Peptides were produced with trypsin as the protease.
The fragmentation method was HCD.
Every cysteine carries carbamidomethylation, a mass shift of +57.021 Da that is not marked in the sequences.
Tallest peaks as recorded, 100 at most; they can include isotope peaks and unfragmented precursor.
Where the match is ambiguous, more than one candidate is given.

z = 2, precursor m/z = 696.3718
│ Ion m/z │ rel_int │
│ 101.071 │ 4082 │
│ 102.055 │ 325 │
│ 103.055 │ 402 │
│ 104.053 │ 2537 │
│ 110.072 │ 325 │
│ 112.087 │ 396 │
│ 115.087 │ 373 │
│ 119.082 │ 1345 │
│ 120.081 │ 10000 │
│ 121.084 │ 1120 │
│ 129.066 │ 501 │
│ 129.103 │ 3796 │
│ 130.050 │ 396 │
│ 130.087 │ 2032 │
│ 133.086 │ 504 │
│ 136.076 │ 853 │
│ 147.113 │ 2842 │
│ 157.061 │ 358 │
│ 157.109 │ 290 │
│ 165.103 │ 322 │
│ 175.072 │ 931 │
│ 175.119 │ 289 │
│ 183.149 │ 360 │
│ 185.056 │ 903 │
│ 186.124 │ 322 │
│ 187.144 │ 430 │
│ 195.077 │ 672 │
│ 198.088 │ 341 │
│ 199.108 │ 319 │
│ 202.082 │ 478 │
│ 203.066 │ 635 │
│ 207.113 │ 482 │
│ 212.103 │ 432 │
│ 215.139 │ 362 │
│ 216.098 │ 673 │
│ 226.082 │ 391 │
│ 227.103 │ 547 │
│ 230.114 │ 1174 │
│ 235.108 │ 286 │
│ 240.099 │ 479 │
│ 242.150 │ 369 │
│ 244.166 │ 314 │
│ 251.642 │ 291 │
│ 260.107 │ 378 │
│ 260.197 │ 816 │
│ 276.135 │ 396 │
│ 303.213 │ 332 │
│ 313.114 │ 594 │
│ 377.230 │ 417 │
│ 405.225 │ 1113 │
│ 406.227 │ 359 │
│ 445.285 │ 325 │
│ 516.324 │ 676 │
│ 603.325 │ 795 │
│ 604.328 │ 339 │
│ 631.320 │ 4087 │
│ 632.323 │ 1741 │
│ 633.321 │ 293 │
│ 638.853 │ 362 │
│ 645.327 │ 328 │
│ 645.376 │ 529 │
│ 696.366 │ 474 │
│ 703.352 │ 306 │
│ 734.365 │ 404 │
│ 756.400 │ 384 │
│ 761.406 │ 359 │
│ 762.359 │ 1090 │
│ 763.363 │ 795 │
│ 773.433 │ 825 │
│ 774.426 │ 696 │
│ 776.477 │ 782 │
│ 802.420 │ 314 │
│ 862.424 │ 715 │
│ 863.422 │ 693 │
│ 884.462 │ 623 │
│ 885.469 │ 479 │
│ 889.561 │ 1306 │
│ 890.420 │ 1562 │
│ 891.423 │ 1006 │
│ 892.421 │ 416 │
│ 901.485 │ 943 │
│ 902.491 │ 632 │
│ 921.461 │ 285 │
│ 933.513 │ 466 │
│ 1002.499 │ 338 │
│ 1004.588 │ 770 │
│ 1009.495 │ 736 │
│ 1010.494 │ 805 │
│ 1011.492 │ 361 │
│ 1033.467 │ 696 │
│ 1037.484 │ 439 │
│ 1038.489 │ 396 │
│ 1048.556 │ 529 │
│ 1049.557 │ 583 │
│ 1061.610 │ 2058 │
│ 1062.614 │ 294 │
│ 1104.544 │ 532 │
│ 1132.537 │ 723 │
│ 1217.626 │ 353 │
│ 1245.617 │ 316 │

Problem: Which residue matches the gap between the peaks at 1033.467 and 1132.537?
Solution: Observed difference: 99.070. Matching residue: valine (V). Residue mass: 99.068.

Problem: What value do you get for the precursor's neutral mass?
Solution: 1390.729 Da. Working: subtract the proton mass 1.00728 from the m/z, then multiply by 2.

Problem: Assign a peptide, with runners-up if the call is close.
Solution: DSQGN[+0.9840]LFRNVLK [90%]

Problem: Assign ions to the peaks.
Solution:
ion	m/z
y1	147.113
y2	260.197
y6	776.477
y7	889.561
y7++	445.285
y8	1004.588
y9	1061.610
y11++	638.853
b2	203.066
b9	1033.467
b10	1132.537
b11	1245.617
y1-H2O	129.103
y1-NH3	130.087
b2-H2O	185.056
b3-H2O	313.114
a2	175.072
a10	1104.544
a11	1217.626
p++	696.366
imm Q	101.071
imm R-NH3	112.087
imm F	120.081
imm F isotope	121.084
y9 isotope	1062.614

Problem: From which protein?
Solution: Fructose-bisphosphate aldolase B (Aldob, Q91Y97), residues 88 to 99.

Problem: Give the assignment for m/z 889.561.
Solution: You are looking at y7 at m/z 889.561, which corresponds to the last 7 residues (LFRNVLK), charge 1+.